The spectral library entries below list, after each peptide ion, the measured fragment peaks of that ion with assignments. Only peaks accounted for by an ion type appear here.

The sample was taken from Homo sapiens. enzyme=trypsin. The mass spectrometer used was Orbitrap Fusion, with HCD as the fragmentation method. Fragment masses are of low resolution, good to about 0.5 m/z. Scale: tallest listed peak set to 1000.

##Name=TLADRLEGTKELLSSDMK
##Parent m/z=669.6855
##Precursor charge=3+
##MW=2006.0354
mz|relative abundance|ion
129.14|602|y1-H2O
147.08|368|y1
187.19|1000|a2
215.19|244|b2
260.19|103|y2-H2O
278.17|598|y2
393.14|81|y3
480.22|117|y4
534.43|147|b10-H2O^2
557.36|204|b5
567.22|458|y5
598.64|232|y16^3 or b11-H2O^2
607.99|662|b11^2
663.77|355|precursor-H2O^3
664.58|503|b12^2
680.33|453|y6
721.21|184|b13^2
793.44|445|y7
794.53|246|y7 isotope
799.50|421|b7
856.65|392|b16-H2O^2 or b8
865.74|952|b16^2
897.20|932|y16^2
922.49|406|y8
923.49|241|y8 isotope
939.57|210|b9-H2O
957.55|339|b9
958.51|239|b9 isotope
1085.60|98|b10
1214.73|47|b11
1215.67|35|b11 isotope
1337.85|25|y12
1450.82|15|y13
END
Est. probability: 0.99

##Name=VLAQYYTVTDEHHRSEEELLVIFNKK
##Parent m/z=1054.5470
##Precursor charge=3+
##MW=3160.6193
mz|relative abundance|ion
129.15|142|y1-H2O
136.07|45|imm. Y
147.15|43|y1
185.20|461|a2
213.18|415|b2
275.23|103|y2
284.23|130|b3
389.28|99|y3
412.29|162|b4
413.22|38|b4 isotope
536.34|238|y4
537.27|80|y4 isotope
575.38|130|b5
576.41|50|b5 isotope
632.36|51|y5-NH3
649.44|148|y5
650.37|82|y5 isotope
738.51|53|b6
748.54|89|y6
749.58|35|y6 isotope
871.72|149|y14^2
940.37|119|y15^2
984.13|292|y24^3
1004.90|350|y16^2
1112.93|468|y18^2
1162.40|378|y19^2
1207.94|212|b20^2
1212.98|662|y20^2
1294.51|1000|y21^2
1376.10|720|y22^2
1440.11|156|y23^2
1475.64|277|y24^2
END
Est. probability: 0.99

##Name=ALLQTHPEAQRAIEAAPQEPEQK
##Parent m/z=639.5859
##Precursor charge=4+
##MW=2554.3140
mz|relative abundance|ion
129.07|56|y1-H2O
157.06|603|a2
185.13|201|b2
257.19|69|y2-H2O
258.12|91|y2-NH3
275.22|92|y2
428.38|315|y7^2
484.22|56|y4-NH3
501.27|352|y4
502.22|116|y4 isotope
630.37|112|y5
677.33|164|y18^3
747.72|266|y20-H2O^3 or y20-NH3^3
780.04|269|b14^2
791.27|1000|y21^3
815.66|388|b15^2
828.87|133|y22^3
851.18|385|b16^2
855.43|274|y7
946.72|695|y17^2
997.39|56|y9
1015.28|80|y18^2
1065.81|131|y19^2
1126.56|25|y10
END
Est. probability: 0.99

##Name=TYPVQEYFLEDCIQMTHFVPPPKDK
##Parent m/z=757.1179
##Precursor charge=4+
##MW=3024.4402
mz|relative abundance|ion
120.22|132|imm. F
129.15|41|y1-H2O
136.11|236|imm. Y
237.19|678|a2
262.17|75|y2
265.07|117|b2
341.20|82|y6^2
390.22|35|y3
461.25|40|b4
487.33|103|y4
533.04|58|y9^2
584.33|245|y5
585.38|87|y5 isotope
589.33|98|b5
649.12|81|y11^2
681.44|1000|y6
682.42|423|y6 isotope
713.19|130|y12^2
718.44|117|b6
769.71|109|y13^2
780.52|105|y7
821.21|205|y14^2
863.38|100|b7-H2O
878.71|550|y15^2
881.45|121|b7
927.63|80|y8
934.21|180|y16-H2O^2
943.26|482|y16^2
999.75|333|y17^2
1073.39|166|y18^2
1154.90|89|y19^2
1165.71|75|y10
1424.80|29|y12
1425.75|16|y12 isotope
END
Est. probability: 0.99

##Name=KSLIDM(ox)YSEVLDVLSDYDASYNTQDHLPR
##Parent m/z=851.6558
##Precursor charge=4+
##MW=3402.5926
mz|relative abundance|ion
136.10|141|imm. Y
175.12|114|y1
272.22|421|y2
385.23|167|y3
442.31|116|b4
522.41|173|y4
651.25|192|y11^2
686.26|308|b6-H2O
706.16|422|b12^2
848.02|810|y14^2
891.64|1000|y15^2
947.79|352|y16^2
980.40|348|y8
997.73|322|y17^2
1054.80|211|y18^2
1083.47|482|b9
1084.49|366|b9 isotope
1111.81|228|y19^2
1161.35|162|y20^2
1182.57|356|b10
1183.56|280|b10 isotope
1230.60|254|y10
1231.64|147|y10 isotope
1301.68|79|y11
1302.65|80|y11 isotope
1410.68|196|b12
1411.69|112|b12 isotope
1509.71|32|b13
END
Est. probability: 0.99